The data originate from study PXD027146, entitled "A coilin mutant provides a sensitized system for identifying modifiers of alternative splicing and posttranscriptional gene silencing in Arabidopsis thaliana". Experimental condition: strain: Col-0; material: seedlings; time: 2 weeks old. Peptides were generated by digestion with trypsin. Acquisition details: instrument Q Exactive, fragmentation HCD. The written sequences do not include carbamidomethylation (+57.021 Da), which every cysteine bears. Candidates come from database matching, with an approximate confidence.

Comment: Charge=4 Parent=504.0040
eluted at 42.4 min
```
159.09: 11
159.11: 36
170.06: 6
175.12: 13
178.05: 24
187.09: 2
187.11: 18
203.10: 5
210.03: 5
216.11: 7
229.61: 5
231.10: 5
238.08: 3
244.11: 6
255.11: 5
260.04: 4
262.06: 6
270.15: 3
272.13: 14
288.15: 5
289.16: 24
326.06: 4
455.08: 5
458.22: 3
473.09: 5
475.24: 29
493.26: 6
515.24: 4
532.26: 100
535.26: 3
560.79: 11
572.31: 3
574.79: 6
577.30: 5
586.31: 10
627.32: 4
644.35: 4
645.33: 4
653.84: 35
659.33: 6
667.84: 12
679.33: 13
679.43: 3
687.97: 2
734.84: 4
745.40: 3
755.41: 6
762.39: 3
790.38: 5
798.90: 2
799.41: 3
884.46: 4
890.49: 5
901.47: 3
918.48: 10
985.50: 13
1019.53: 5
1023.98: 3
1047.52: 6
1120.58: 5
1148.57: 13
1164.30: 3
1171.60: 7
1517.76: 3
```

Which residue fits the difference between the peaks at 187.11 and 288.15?
The spacing comes out at 101.04. That corresponds to threonine (T), residue mass 101.05.

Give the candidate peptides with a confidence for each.
SVTEKNLRDAGYFGWNR, high

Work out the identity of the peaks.
175.12 y1+ +R, 289.16 y2+ +N, 475.24 y3+ +W, 532.26 y4+ +G, 679.33 y5+ +F, 798.90 y13++, 187.11 b2+ +SV, 288.15 b3+ +T, 659.33 b6+ +EKN, 1171.60 b11+, 586.31 b11++, 667.84 b12++ +Y, 272.13 y2-NH3+, 458.22 y3-NH3+, 229.61 y3-NH3++, 515.24 y4-NH3+, 270.15 b3-H2O+, 577.30 b11-H2O++, 159.11 a2+, 203.10 internal TE-CO, 216.11 internal GW-CO, 231.10 internal TE, 244.11 internal GW, 159.09 W immonium, 799.41 y13++ 13C

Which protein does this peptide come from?
(thale cress) hypothetical protein (AT9943_LOCUS17021, A0A7G2F1H0), residues 178 to 194; number of other genes with the same peptide: 2.

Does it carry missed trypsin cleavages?
No cut occurred after K5 and R8, so the count is 2.

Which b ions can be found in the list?
b2, b3, b6, b11 and b12.

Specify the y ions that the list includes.
y1, y2, y3, y4, y5 and y13.